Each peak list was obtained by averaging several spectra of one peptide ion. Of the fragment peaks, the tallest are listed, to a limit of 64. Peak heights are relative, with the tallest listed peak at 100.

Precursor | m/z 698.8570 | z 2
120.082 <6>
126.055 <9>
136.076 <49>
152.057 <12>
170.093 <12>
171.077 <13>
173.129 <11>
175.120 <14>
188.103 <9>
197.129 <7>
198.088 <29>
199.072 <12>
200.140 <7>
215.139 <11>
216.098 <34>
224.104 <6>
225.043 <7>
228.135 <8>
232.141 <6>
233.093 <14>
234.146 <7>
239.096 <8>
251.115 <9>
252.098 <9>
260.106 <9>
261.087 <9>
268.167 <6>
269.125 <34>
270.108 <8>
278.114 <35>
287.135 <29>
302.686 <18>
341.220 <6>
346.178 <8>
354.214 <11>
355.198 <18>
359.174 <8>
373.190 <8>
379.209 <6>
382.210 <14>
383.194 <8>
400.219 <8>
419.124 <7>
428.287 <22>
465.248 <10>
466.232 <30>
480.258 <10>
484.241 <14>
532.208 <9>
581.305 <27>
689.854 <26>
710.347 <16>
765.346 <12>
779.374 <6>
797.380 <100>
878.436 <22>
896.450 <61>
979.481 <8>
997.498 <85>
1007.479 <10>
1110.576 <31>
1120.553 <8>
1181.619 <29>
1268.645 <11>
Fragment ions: {"175.120": "y1 +R", "232.141": "y2 +G", "379.209": "y3 +F", "480.258": "y4 +T", "581.305": "y5 +T", "710.347": "y6 +E", "797.380": "y7 +S", "896.450": "y8 +V", "997.498": "y9 +T", "1110.576": "y10 +L", "1181.619": "y11 +A", "1268.645": "y12 +S", "216.098": "b2 +QS", "287.135": "b3 +A", "400.219": "b4 +L", "779.374": "y7-H2O", "878.436": "y8-H2O", "979.481": "y9-H2O", "198.088": "b2-H2O", "199.072": "b2-NH3", "269.125": "b3-H2O", "270.108": "b3-NH3", "382.210": "b4-H2O", "383.194": "b4-NH3", "484.241": "b5-NH3", "188.103": "a2", "689.854": "p-H2O++", "197.129": "internal LT-H2O", "215.139": "internal LT", "120.082": "imm. F"}
Proposed peptides:
* QSALTVSETTFGR | 0.99
PTMs: none
Molecular formula: C59H97N17O22
Monoisotopic mass: 1395.6994 Da
From protein: Large ribosomal subunit protein uL4 (rplD, P60723)
Position in protein: 9-21
Organism: Escherichia coli

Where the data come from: Sampled organism(s): Escherichia coli. Acquired with HCD fragmentation.